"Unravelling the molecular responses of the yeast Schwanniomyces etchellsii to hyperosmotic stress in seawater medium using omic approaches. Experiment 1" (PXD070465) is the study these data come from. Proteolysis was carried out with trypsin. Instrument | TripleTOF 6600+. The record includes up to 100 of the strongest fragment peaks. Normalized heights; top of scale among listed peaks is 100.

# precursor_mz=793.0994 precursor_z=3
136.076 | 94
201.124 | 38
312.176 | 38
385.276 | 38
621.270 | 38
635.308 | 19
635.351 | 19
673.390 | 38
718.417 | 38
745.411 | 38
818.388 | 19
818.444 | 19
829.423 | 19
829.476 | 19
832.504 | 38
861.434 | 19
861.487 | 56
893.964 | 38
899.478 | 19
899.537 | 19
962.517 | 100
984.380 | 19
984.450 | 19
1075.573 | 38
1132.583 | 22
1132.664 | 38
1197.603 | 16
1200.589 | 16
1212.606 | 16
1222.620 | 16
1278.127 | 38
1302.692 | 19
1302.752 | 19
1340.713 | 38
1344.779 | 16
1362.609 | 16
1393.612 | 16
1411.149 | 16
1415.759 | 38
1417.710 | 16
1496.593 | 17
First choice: YVDKLVLEDLGGLTSTVNEALK, low
Peaks accounted for:
y6: 673.390
y9 +TST: 962.517
b6: 718.417
b9 +LED: 1075.573
b12 +LGG: 1302.692
b13 +L: 1415.759
b17-NH3²⁺: 893.964
Imm-Y: 136.076